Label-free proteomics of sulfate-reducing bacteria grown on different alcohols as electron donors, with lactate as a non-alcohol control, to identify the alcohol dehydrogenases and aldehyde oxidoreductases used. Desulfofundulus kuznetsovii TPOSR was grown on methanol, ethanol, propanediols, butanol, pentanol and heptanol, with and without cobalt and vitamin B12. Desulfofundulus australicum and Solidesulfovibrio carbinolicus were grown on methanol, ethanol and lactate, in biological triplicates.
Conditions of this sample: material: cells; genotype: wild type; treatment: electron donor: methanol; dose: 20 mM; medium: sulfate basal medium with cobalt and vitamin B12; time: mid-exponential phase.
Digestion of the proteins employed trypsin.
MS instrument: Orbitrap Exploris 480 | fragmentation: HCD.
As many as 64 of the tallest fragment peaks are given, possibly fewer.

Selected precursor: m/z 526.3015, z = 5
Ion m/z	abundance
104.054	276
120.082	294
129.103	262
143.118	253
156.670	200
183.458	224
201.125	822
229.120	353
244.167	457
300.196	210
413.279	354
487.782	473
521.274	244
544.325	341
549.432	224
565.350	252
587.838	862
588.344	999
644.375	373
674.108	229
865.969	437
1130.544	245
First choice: IDIDLSKLPVDMLSLSGHKLHAPK (fairly high)
PTMs: none | Elemental formula: C118H199N31O34S | Monoisotopic mass: 2626.4516 Da | Mass error: +7.4 ppm | Matched intensity: 61% | Bond coverage: 6 of 23 | Protein: Cysteine desulfurase (nifS, A0A4P6HKH4) | Location: 184-207 | Precursor neutral mass: 2626.471 Da | Residues whose order the peaks leave open: I1-D2, I3-L13, S16-K19, L20-A22, P23-K24
Fragment assignments: 588.34 y11²⁺ iso1 | 587.84 y11²⁺ | 201.13 a2 | 487.78 y9²⁺ | 244.17 y2 | 229.12 b2 | 544.33 y10²⁺ | 104.05 imm M | 129.10 y1-H2O | 565.35 y5